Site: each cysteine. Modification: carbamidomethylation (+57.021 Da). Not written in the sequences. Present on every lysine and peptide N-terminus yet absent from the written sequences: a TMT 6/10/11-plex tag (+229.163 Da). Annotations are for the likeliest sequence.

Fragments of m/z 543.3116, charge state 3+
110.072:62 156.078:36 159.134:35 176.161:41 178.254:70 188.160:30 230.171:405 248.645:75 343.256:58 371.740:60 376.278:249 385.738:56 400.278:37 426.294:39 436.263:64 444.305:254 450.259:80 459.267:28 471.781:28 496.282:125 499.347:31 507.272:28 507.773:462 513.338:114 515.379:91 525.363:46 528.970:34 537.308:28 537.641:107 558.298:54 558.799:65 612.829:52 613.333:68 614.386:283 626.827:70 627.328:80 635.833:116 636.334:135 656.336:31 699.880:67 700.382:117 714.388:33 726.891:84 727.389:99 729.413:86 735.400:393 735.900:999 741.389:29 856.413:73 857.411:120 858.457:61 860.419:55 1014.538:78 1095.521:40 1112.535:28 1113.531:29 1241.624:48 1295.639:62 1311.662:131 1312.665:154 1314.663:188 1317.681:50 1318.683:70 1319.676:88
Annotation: Imm-H (110.072), intact tag (230.171), b1 (343.256), y1 (376.278), b2 (400.278), y2 (513.338), precursor-18^3+ (537.308), y3 (614.386), b9^2+ (626.827), b9^2+ isotope (627.328), y4 (729.413), y5 (858.457), b7 (1014.538)
Call: IGEIQEDTHK
Match confidence: 0.99
Chemical formula: C65[13C]8H120N16[15N]2O23 | Error: +9.0 ppm | Intensity explained: 23% | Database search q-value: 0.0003 | Source protein: Methyl-accepting chemotaxis sensory transducer with Cache sensor (Dhaf_0079, B8FY43) | Organism: Desulfitobacterium hafniense | Measured neutral mass: 1626.913 Da | Order not shown by the fragments: E3-Q5

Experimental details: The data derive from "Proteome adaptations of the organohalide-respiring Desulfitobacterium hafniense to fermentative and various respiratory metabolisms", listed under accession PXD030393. Organism: Desulfitobacterium hafniense DCB-2. Digested with trypsin. Run on Orbitrap Fusion Lumos, fragmented with HCD.